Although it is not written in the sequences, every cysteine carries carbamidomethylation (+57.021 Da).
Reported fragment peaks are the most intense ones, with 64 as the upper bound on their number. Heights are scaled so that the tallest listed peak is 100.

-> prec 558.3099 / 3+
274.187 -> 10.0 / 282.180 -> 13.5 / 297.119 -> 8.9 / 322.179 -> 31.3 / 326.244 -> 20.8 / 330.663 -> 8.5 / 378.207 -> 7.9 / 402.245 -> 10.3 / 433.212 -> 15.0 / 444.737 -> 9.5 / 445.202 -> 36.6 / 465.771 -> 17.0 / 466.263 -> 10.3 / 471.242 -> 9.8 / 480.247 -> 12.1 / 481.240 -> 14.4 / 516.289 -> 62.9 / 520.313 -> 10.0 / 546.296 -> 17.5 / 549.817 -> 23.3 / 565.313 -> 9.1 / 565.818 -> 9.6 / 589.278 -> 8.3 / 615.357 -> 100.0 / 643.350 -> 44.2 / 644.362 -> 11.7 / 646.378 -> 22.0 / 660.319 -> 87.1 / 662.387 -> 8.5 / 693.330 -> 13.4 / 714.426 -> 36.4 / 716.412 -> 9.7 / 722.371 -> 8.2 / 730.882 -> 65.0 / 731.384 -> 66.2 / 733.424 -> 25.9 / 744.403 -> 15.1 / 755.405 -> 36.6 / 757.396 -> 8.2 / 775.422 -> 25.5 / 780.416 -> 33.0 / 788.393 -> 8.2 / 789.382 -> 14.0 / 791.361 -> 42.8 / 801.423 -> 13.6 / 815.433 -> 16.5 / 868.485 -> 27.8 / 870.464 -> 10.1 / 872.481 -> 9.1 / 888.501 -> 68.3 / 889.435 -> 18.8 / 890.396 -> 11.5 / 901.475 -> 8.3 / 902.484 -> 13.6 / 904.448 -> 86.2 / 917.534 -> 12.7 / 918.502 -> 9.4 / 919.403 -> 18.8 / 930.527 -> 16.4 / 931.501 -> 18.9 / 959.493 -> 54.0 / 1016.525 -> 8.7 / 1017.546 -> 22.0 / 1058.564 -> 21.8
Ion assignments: y2 274.187; y3 402.245; y4 516.289; y5 615.357; y6 714.426; y13^2+ 730.882; y14^2+ 780.416; b7 801.423; b8^2+ 444.737; b9 959.493; b9^2+ 480.247; b10 1058.564; y13-NH3^2+ 722.371; b9-H2O^2+ 471.242; a9 931.501; y13^2+ isotope 731.384
Peptide matches:
#1 LVGRPYDSAVVNQVR, probability 99%
Formula: C73H121N23O22; Mass error: +1.3 ppm; Explained intensity: 35%; Cleavages seen: 9 of 14; Observed mass: 1671.908 Da; Residues whose order the peaks leave open: G3-D7, V14-R15

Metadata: The sample comes from Myxococcus xanthus. Experimental condition: material: cells; treatment: biotin 100 µM and cephalexin 35 µg/ml; time: 4 h; medium: 1% CTT liquid medium; extract: streptavidin enrichment of biotinylated proteins, on-bead tryptic digest. Protease for the digest: trypsin. Mass spectrometer: Orbitrap Exploris 480. Fragmentation method: HCD.